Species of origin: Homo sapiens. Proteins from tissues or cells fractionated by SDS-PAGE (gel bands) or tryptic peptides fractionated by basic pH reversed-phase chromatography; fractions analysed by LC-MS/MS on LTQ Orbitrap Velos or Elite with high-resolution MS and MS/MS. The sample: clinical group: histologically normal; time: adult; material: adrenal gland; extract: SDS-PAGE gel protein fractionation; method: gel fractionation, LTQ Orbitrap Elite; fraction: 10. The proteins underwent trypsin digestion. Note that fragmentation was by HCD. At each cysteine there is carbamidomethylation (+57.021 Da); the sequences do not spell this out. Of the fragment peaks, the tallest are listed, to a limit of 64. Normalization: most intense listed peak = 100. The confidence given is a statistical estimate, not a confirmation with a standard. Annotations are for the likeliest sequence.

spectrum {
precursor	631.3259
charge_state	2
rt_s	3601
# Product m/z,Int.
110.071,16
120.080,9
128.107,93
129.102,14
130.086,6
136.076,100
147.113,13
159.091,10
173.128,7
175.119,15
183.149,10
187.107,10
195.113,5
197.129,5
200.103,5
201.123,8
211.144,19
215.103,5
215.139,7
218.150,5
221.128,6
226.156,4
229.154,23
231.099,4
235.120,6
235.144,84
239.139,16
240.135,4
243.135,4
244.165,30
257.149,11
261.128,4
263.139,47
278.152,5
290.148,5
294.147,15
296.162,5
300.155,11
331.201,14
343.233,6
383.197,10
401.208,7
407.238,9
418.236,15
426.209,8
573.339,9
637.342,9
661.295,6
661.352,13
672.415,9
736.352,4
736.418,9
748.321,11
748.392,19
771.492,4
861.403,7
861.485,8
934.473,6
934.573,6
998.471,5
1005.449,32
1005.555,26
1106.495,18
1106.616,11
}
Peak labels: {"a1": 128.107, "y2": 244.165, "a2": 229.154, "b2-H2O": 239.139, "y4": 418.236, "y1-H2O": 129.102, "y3": 331.201, "y1": 147.113, "b2": 257.149, "b4-H2O": 383.197, "Imm-W": 159.091, "b4": 401.208, "y1-NH3": 130.086, "b3-H2O": 296.162, "y2-H2O": 226.156}
Call: [Acetyl]-LTGSLSGWSSPK
Certainty: 0.99
Other contenders: -
Molecular formula: C56H88N14O19; Protein: Aconitate hydratase, mitochondrial (ACO2, Q99798); Position in protein: 234-245; Taxon: Homo sapiens